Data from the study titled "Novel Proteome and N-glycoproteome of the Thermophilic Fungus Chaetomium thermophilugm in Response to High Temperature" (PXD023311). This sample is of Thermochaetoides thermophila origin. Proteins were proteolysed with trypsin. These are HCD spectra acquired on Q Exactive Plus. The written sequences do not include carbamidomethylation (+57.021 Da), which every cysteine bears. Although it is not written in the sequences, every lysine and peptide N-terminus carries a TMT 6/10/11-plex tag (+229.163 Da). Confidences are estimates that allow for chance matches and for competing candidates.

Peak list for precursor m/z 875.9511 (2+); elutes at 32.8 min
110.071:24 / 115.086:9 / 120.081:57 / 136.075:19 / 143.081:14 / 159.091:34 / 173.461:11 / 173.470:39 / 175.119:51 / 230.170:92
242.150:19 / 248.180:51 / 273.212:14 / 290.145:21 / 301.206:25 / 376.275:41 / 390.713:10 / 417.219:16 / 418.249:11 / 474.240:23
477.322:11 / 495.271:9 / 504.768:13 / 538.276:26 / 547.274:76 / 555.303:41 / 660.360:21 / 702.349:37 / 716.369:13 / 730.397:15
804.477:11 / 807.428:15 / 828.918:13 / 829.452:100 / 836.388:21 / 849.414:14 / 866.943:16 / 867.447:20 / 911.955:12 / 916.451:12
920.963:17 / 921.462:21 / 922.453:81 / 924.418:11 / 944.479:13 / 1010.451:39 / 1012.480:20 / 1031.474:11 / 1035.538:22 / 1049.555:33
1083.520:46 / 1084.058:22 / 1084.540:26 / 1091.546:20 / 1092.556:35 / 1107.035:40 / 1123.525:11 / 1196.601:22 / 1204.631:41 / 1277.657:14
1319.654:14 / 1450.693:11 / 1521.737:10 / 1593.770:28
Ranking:
- AMDLFDLGLENQR, 99%
Molecular formula: C73[13C]4H124N19[15N]O24S
Error: -2.6 ppm
Bonds covered: 10 of 12
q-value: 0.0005
Protein match: Homoserine O-acetyltransferase-like protein (CTHT_0004280, G0RZU9)
Organism: Chaetomium thermophilum
Order not shown by the fragments: L9-E10, N11-Q12
Fragment annotation: imm. F = 120.081, y1 = 175.119, cleaved tag = 230.170, a1 = 273.212, b1 = 301.206, y3 = 417.219, b3 = 547.274, b4 = 660.360, y6 = 716.369, b5 = 807.428, y7 = 829.452, p-H2O++ = 866.943, p-NH3++ = 867.447, b6 = 922.453, y8 = 944.479, b7 = 1035.538, y9 = 1091.546, b8 = 1092.556, y10 = 1204.631, y11 = 1319.654, y12 = 1450.693